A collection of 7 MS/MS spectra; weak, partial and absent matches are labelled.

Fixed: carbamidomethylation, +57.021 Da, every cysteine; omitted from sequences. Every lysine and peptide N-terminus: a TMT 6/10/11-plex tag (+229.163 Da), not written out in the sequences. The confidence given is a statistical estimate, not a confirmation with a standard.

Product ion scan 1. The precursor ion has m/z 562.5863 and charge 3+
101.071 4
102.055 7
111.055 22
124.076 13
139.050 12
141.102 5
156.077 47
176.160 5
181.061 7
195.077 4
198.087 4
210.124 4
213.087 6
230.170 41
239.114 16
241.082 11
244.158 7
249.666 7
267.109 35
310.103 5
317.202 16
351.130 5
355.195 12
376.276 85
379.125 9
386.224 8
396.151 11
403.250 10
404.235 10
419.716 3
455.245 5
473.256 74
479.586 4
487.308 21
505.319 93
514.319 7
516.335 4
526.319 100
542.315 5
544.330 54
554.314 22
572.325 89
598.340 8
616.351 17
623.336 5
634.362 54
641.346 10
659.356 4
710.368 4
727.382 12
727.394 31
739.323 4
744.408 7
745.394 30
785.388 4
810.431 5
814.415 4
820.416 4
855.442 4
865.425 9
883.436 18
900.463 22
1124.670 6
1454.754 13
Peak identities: 101.071 imm(Q) | 102.055 imm(E) | 230.170 cleaved tag | 244.158 y2-H2O²⁺ | 317.202 b1 | 376.276 y1 | 386.224 b2-H2O | 404.235 b2 | 473.256 b3-H3PO4 | 487.308 y2-H2O | 505.319 y2 | 572.325 b4-H3PO4 | 616.351 y3-H2O | 634.362 y3 | 659.356 b5-H3PO4 | 739.323 b5-H2O | 744.408 y4-H2O | 745.394 y4-NH3
Possible sequences:
  SSS(ph)VSS(ph)QEEK - 80%
  SSS(ph)VS(ph)SQEEK - 15%

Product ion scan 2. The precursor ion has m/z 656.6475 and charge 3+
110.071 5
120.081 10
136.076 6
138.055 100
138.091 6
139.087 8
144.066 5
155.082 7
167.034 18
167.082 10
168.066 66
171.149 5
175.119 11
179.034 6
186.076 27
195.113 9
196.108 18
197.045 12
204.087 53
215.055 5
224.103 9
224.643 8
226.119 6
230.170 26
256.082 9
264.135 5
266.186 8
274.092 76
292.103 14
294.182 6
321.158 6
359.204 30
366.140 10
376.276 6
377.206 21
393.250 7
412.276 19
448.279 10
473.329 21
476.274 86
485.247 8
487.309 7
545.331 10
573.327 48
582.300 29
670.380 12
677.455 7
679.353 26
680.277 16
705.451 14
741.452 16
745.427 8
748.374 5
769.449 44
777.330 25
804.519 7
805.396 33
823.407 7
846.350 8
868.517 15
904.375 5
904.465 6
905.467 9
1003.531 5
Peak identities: 175.119 y1 | 230.170 cleaved tag | 294.182 internal VPP | 359.204 y3 | 377.206 b1 | 393.250 internal VPPV | 412.276 b2-CH4SO | 448.279 a2 | 476.274 b2 | 485.247 y5-H3PO4 | 545.331 a3 | 573.327 b3 | 582.300 y6-H3PO4 | 670.380 b4 | 679.353 y7-H3PO4 | 680.277 y6 | 705.451 b5-CH4SO | 741.452 a5 | 769.449 b5 | 777.330 y7 | 804.519 b6-CH4SO | 846.350 y8-H3PO4 | 868.517 b6
Possible sequences:
  M(ox)VPPVVVGS(ph)PPGS(ph)PSR - 98%

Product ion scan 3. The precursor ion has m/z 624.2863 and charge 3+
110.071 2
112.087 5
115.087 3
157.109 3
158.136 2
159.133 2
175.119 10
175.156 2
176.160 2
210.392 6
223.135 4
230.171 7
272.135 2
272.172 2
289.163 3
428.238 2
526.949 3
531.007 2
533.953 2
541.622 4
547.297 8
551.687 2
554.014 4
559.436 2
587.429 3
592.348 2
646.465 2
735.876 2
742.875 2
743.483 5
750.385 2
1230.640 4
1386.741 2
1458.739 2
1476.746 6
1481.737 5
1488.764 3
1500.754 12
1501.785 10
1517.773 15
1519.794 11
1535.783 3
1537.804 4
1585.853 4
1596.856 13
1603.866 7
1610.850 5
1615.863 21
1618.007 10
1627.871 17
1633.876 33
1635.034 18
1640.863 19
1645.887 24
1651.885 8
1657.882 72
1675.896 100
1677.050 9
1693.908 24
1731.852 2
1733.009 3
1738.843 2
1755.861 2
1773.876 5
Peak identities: 112.087 imm(R-NH3) | 157.109 y1-H2O | 175.119 y1 | 223.135 y3²⁺ | 230.171 cleaved tag | 272.135 y2-NH3 | 289.163 y2 | 428.238 y3-NH3 | 559.436 a1 | 587.429 b1 | 742.875 b9-H3PO4²⁺ | 743.483 b3-H3PO4
Possible sequences:
  KS(ph)SSS(ph)SEDRNR - 15%
  KS(ph)SSSS(ph)EDRNR - 10%
  KSS(ph)SSS(ph)EDRNR - 10%
  KSS(ph)SS(ph)SEDRNR - 10%

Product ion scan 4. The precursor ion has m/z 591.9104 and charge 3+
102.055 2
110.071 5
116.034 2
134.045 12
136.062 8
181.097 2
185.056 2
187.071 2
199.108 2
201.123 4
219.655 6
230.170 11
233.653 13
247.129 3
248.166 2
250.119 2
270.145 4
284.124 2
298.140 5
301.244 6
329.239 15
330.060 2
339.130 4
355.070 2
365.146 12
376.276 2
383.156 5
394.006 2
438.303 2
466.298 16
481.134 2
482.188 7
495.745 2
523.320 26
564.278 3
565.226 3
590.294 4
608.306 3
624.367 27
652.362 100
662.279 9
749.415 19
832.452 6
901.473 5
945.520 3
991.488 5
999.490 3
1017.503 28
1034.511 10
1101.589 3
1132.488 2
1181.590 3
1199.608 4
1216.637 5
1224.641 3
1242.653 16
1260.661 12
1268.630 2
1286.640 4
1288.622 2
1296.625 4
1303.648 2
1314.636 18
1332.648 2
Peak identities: 102.055 imm(E) | 110.071 imm(H) | 116.034 y1-H2O | 134.045 y1 | 187.071 internal GE | 230.170 cleaved tag | 233.653 b2²⁺ | 247.129 y2 | 284.124 internal GEP | 301.244 a1 | 329.239 b1 | 438.303 a2 | 466.298 b2 | 481.134 internal PT(ph)SD | 523.320 b3 | 624.367 a4 | 652.362 b4 | 749.415 b5 | 832.452 b6-H3PO4 | 1034.511 b8-H3PO4 | 1132.488 b8
Possible sequences:
  VHGEPT(ph)SDLS(ph)DID - 55%
  VHGEPTS(ph)DLS(ph)DID - 45%

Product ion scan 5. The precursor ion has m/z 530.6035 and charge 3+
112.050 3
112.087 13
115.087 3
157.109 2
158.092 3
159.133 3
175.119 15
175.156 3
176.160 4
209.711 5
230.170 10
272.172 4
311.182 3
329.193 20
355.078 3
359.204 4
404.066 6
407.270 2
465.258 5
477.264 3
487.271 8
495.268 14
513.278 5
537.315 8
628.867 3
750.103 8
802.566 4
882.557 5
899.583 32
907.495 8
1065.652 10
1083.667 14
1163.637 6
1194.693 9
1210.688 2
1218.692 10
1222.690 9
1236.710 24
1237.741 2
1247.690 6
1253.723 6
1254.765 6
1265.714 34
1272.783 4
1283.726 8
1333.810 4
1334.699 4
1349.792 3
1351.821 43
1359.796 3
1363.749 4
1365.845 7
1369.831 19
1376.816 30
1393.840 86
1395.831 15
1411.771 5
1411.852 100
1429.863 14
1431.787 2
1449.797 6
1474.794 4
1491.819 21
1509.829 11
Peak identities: 112.087 imm(R-NH3) | 157.109 y1-H2O | 158.092 y1-NH3 | 175.119 y1 | 230.170 cleaved tag | 311.182 y3-H2O | 329.193 y3 | 407.270 b3-NH3²⁺ | 495.268 y5-H3PO4 | 802.566 a3 | 899.583 b4-H3PO4 | 1163.637 b6-H3PO4
Possible sequences:
  SRKS(ph)PS(ph)PGR - 75%
  S(ph)RKSPS(ph)PGR - 10%

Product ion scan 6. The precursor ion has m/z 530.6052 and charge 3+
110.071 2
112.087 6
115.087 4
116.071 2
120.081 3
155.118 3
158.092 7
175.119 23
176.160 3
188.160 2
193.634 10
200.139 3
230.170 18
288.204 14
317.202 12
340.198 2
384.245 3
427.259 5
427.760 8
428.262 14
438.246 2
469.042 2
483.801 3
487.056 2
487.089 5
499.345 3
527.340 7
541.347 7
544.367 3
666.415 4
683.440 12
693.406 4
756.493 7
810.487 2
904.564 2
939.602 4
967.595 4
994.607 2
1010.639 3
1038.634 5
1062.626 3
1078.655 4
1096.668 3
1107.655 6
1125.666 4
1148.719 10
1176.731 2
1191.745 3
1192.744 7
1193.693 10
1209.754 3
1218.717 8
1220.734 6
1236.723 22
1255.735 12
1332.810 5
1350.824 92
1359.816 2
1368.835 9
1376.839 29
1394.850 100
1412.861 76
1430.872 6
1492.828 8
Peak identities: 112.087 imm(R-NH3) | 158.092 y1-NH3 | 175.119 y1 | 230.170 cleaved tag | 288.204 y2 | 317.202 b1 | 427.259 b6-H3PO4²⁺ | 428.262 y4-H3PO4 | 483.801 b7-H3PO4²⁺ | 499.345 a3 | 527.340 b3 | 541.347 y5-H3PO4 | 666.415 b4-NH3 | 683.440 b4
Possible sequences:
  SPLRTS(ph)LAS(ph)LR - 60%
  SPLRT(ph)SLAS(ph)LR - 40%

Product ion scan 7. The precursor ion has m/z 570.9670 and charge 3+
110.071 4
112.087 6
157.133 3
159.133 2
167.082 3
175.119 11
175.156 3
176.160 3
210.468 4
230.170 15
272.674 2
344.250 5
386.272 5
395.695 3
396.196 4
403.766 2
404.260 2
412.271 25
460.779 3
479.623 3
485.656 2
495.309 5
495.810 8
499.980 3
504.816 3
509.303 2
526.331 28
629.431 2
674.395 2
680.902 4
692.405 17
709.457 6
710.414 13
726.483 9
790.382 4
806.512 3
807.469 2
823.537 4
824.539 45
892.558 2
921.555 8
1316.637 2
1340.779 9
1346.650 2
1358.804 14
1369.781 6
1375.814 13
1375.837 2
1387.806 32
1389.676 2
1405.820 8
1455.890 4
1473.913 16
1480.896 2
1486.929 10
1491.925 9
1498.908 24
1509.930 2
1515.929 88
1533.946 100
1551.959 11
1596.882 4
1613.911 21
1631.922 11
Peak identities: 112.087 imm(R-NH3) | 175.119 y1 | 230.170 cleaved tag | 386.272 b1 | 395.695 b5-H3PO4²⁺ | 412.271 y5²⁺ | 495.309 y7-H3PO4²⁺ | 526.331 b3-H3PO4 | 629.431 y3 | 709.457 y4-NH3 | 726.483 y4 | 790.382 b5-H3PO4 | 806.512 y5-NH3 | 823.537 y5 | 892.558 y6-H3PO4
Possible sequences:
  RAS(ph)PS(ph)PPPKR - 99%

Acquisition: Origin (species): Homo sapiens. Peptides were produced with trypsin as the protease. Mass spectrometer used: Q Exactive HF-X. Peaks come from MaxQuant's processed lists, in which most multiply charged fragments are given as 1+.